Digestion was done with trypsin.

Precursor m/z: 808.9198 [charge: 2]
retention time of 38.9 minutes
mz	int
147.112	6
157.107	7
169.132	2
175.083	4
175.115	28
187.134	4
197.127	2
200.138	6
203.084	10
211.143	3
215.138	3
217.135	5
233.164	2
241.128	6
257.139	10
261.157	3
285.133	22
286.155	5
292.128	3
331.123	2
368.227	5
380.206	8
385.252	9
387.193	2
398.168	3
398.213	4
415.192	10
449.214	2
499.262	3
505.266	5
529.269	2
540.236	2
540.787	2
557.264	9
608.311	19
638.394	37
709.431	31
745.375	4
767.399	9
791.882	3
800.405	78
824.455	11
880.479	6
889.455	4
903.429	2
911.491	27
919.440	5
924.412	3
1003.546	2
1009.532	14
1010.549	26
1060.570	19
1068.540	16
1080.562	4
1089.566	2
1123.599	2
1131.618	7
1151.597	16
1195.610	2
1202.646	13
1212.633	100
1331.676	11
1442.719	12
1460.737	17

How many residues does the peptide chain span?
Its length is 14 residues.

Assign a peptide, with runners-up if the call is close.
{"REEAAPLIEAAYQR": "99%"}

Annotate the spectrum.
y1 (175.12), y5 (608.31), y9 (1060.57), y10 (1131.62), y11 (1202.65), y12 (1331.68), y13 (1460.74), b3 (415.19), b5 (557.26), b7 (767.40), b8 (880.48), b9 (1009.53), b9++ (505.27), b10 (1080.56), b10++ (540.79), b11 (1151.60), b13 (1442.72), y1-H2O (157.11), y3-NH3 (449.21), b3-NH3 (398.17), b5-NH3 (540.24), a3 (387.19), a5 (529.27), a11 (1123.60), precursor-NH3++ (800.41)